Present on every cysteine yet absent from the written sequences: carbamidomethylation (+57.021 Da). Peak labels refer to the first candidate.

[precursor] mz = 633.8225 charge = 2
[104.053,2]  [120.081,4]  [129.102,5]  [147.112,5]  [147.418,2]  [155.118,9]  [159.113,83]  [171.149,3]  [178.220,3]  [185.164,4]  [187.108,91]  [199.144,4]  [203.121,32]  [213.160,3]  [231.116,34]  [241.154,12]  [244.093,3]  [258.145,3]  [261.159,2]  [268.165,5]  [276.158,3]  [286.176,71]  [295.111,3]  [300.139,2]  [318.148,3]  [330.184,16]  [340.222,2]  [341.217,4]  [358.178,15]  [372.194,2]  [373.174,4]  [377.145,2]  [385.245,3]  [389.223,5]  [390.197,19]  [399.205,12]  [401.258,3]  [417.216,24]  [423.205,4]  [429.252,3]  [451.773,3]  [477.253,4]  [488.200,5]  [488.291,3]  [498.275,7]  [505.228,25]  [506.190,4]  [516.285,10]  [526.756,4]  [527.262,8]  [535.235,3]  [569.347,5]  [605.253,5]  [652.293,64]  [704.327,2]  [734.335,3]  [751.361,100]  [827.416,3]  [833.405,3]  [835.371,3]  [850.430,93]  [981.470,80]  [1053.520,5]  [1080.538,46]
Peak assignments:
- y1 +K, 147.112
- y2 +E, 276.158
- y3 +N, 390.197
- y4 +D, 505.228
- y5 +F, 652.293
- y6 +V, 751.361
- y7 +V, 850.430
- y8 +M, 981.470
- y9 +V, 1080.538
- b2 +SV, 187.108
- b3 +V, 286.176
- b4 +M, 417.216
- b5 +V, 516.285
- y1-18, 129.102
- y2-18, 258.145
- y3-17, 373.174
- y4-17, 488.200
- y6-17, 734.335
- y7-17, 833.405
- b3-18, 268.165
- b4-18, 399.205
- b5-18, 498.275
- a2, 159.113
- a4, 389.223
- a5, 488.291
- internal-VV-28, 171.149
- internal-VV, 199.144
- internal-VM-28, 203.121
- internal-VM, 231.116
- internal-NE, 244.093
- internal-VVM, 330.184
- internal-FDN, 377.145
- internal-VVMV, 429.252
- internal-MVVF, 477.253
- internal-FDNE, 506.190
- imm M, 104.053
- imm F, 120.081
Shortlist:
- SVVMVVFDNEK, probability 0.99
PTMs: none; Formula: C56H91N13O18S; Calculated mass: 1265.6326 Da; Precursor error: -1.7 ppm; Intensity explained: 88%; Bond coverage: 9 of 10; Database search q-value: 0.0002; Precursor neutral mass: 1265.630 Da

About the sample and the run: Conditions of this sample: run type: standard; material: synthetic tryptic peptide pool. Instrument: Orbitrap Fusion ETD (fragmentation by HCD). Origin: chemical peptide synthesis.